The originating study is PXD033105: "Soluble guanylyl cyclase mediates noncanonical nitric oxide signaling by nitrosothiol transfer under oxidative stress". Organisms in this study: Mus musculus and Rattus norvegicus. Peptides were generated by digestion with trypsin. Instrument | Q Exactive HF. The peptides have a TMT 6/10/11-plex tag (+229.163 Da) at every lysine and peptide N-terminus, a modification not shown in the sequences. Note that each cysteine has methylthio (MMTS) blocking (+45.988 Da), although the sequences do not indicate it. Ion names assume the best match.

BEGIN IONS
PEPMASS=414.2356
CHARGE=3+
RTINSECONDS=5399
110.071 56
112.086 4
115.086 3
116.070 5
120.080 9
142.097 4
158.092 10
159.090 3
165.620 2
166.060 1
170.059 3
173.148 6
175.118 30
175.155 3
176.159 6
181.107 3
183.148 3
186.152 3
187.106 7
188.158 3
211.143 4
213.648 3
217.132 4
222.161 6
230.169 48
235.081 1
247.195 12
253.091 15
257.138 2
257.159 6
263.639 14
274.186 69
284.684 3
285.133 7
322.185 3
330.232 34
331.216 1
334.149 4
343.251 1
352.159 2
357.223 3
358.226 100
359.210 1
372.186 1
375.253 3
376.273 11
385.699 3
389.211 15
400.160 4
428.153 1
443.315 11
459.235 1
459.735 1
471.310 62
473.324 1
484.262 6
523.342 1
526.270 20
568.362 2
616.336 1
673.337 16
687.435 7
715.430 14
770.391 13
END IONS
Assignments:
y1: 175.118
y2: 274.186
y3: 389.211
y4: 526.270
y4^2: 263.639
y5: 673.337
y6: 770.391
y6^2: 385.699
b1: 358.226
b2: 471.310
b3: 568.362
b4: 715.430
b6^2: 484.262
y1-17: 158.092
y2-17: 257.159
y3-17: 372.186
a1: 330.232
a2: 443.315
a4: 687.435
internal IP-28: 183.148
internal IP: 211.143
internal HD: 253.091
internal FH-28: 257.138
internal FH: 285.133
internal HDV: 352.159
internal FHD: 400.160
imm(H): 110.071
imm(R-17): 112.086
imm(F): 120.080
intact tag: 230.169
Hits:
1. QIPFHDVR: near certain
Modified residues: only the fixed ones; Monoisotopic mass: 1239.6927 Da; Precursor mass error: -6.2 ppm; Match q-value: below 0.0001; Observed mass: 1239.685 Da